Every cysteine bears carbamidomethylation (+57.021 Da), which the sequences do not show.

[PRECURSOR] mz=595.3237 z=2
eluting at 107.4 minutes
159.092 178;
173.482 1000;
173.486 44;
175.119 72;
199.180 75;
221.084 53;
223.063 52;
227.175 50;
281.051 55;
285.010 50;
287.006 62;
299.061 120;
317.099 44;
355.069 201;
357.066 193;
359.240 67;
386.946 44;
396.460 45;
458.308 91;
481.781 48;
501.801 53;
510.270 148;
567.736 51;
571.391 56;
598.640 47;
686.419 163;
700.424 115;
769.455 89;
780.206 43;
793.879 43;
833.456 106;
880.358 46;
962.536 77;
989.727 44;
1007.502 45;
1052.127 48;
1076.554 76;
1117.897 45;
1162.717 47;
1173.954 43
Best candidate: IGWM[+15.9949]DIVALR
Confidence in the match: secure, 99%
Runners-up: nothing close
Modifications: oxidation on M4; Elemental formula: C54H88N14O14S; Monoisotopic mass: 1188.6325 Da; Share of listed intensity explained: 27%; Bond coverage: 8 of 9; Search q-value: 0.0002; From protein: Adenylosuccinate synthetase, chloroplastic (PURA, A8IW34); Location: 339-348; Precursor neutral mass: 1188.633 Da
What each peak is:
y1: 175.119
y3: 359.240
y4: 458.308
y5: 571.391
y6: 686.419
y7: 833.456
y8 2+: 510.270
y9: 1076.554
y7-CH4SO: 769.455
imm W: 159.092

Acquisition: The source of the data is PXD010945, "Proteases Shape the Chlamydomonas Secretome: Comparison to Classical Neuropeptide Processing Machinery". The biological material was derived from Chlamydomonas reinhardtii. The sample: material: soluble secretome of mating gametes; extract: SDS-PAGE gel slice, tryptic digest. Proteolysis was carried out with trypsin. Acquired on Orbitrap Fusion with HCD.